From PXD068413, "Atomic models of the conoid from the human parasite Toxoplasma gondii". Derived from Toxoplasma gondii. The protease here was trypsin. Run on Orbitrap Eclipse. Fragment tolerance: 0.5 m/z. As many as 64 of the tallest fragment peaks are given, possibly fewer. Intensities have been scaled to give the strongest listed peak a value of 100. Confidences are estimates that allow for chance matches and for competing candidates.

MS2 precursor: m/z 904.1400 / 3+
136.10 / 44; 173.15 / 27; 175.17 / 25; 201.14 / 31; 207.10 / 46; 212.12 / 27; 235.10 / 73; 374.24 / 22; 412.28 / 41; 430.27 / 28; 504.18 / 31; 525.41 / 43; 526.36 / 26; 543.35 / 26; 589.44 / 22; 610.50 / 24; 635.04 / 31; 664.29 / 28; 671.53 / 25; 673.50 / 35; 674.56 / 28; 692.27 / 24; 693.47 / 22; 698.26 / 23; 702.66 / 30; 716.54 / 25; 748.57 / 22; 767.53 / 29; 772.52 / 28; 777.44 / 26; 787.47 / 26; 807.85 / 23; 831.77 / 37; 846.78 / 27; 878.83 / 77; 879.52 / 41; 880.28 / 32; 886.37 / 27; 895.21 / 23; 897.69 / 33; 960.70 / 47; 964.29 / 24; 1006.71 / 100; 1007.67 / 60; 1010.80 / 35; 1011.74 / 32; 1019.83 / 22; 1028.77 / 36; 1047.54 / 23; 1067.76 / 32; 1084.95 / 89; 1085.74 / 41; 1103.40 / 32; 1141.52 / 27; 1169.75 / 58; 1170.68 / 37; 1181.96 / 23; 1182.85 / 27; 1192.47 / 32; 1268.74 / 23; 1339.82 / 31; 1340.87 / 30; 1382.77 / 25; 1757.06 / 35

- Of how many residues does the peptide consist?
  The peptide is 24 residues long.

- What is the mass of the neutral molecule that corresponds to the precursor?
  First m/z − 1.00728, then × 3: 2709.398 Da.

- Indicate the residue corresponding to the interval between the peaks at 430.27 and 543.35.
  The gap amounts to 113.08; the matching residue is leucine or isoleucine (L/I) at residue mass 113.08.

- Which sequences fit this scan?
  SLQTIIEDQTELAVYPHVGEALQR, 0.99

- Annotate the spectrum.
  y1	175.17
y6	673.50
y7	772.52
y9	1006.71
y9 2+	504.18
y10	1169.75
y11 2+	635.04
y12	1339.82
y19 2+	1084.95
y20 2+	1141.52
b2	201.14
b4	430.27
b5	543.35
b18 2+	1019.83
y21-H2O 2+	1182.85
b4-H2O	412.28
b5-H2O	525.41
b7-H2O	767.53
a2	173.15
y11 or b23 2+	1268.74
Imm-Y	136.10
y9 iso1	1007.67
y10 iso1	1170.68
y12 iso1	1340.87

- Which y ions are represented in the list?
  y1, y6, y7, y9, y10, y11, y12, y19 and y20.

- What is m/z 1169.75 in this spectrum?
  Ion: y10. m/z: 1169.75. Corresponds to the last 10 residues (YPHVGEALQR), charge 1+.

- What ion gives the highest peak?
  Ion y9 is the peak at m/z 1006.71: the last 9 residues (PHVGEALQR), charge 1+.